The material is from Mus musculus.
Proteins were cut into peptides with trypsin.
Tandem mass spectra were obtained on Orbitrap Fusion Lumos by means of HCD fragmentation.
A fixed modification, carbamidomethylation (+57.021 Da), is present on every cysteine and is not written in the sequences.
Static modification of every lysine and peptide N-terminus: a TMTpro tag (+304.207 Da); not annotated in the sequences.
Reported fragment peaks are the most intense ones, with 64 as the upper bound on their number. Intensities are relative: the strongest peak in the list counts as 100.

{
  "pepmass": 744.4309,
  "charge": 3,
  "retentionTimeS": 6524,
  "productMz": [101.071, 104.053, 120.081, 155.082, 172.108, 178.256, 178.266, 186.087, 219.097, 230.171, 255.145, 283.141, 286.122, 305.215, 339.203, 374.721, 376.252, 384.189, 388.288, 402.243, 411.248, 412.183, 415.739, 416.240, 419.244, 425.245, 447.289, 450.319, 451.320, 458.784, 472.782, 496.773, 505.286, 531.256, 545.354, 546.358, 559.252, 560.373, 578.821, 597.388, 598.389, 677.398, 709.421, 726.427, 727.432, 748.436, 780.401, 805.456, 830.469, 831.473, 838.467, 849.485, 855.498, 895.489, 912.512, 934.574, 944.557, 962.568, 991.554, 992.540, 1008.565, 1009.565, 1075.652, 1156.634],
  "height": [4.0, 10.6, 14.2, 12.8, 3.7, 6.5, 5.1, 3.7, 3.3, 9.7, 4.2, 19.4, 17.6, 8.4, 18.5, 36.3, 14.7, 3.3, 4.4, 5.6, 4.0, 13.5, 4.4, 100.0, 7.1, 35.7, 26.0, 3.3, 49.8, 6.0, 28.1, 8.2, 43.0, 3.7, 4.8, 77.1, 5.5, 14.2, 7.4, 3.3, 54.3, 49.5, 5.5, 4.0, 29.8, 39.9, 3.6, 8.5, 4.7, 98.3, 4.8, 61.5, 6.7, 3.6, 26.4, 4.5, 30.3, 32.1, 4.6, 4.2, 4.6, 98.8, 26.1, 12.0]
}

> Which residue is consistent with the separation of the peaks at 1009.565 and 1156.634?
The observed gap, 147.069, agrees with the residue mass of phenylalanine (F), 147.068.

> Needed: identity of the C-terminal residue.
Lysine, K.

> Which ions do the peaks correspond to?
imm(Q) at 101.071 | imm(M) at 104.053 | imm(F) at 120.081 | internal PG at 155.082 | internal GQ at 186.087 | internal PGQ at 283.141 | tag ion at 305.215 | b1 at 376.252 | internal PGQE at 412.183 | y4-H2O(2+) at 419.244 | b2 at 447.289 | y1 at 451.320 | y6-NH3(2+) at 496.773 | y6(2+) at 505.286 | b3 at 546.358 | internal PGQEF at 559.252 | y7(2+) at 578.821 | y2 at 598.389 | b4 at 677.398 | y3-H2O at 709.421 | y3 at 727.432 | b5 at 748.436 | b6-H2O at 831.473 | y4-NH3 at 838.467 | b6 at 849.485 | y4 at 855.498 | y5-NH3 at 895.489 | y5 at 912.512 | a7 at 934.574 | b7-H2O at 944.557 | b7 at 962.568 | y6-H2O at 991.554 | y6-NH3 at 992.540 | y6 at 1009.565 | b8 at 1075.652 | y7 at 1156.634

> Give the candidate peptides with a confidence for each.
AAVMATLLFPGQEFK (confidence 99%)